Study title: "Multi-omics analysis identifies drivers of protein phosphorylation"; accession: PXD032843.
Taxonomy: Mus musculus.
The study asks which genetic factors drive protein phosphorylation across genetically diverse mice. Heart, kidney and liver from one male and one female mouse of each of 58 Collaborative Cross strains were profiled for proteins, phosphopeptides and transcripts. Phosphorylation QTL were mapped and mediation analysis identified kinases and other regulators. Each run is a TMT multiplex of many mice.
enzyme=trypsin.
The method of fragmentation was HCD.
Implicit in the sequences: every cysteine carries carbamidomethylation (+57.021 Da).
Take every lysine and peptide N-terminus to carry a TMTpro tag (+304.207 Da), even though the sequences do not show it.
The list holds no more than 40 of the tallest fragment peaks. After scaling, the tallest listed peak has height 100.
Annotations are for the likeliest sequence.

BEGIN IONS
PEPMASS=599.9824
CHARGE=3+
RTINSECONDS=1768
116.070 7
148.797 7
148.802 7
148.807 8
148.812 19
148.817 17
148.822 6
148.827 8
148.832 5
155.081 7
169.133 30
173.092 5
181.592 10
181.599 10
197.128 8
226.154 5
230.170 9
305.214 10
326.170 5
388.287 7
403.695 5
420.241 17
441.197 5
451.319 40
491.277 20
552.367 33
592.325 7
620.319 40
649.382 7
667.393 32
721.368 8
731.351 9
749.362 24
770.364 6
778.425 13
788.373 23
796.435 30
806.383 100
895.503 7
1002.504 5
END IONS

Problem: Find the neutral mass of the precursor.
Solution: Subtract 1.00728 from the m/z and multiply the result by 3: 1796.925 Da.

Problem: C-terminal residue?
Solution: K (lysine).

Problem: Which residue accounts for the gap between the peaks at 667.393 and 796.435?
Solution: The gap is 129.042, which matches glutamate (E), residue mass 129.043.

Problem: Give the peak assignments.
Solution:
ion	m/z
y1	451.32
y2	552.37
y3	667.39
y4	796.44
y5	895.50
b1	420.24
b2	491.28
b3	620.32
b4	749.36
b5	806.38
b7	1002.50
y3-H2O	649.38
y4-H2O	778.43
b4-H2O	731.35
b5-H2O	788.37
a3	592.33
a4	721.37
int. GP	155.08
int. PV-CO	169.13
int. PV	197.13
int. PVE	326.17
int. PVED	441.20
cleaved tag	305.21

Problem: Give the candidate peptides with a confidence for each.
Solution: DAEEGPVEDTK [0.99]

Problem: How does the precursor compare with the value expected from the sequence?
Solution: Theory gives m/z 599.9836; the error is then -2.0 ppm.

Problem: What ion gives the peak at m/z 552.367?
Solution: The ion observed at m/z 552.367 is y2. It represents the last 2 residues (TK), charge 1+.

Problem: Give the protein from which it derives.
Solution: Troponin T, cardiac muscle (Tnnt2, P50752), residues 66 to 76.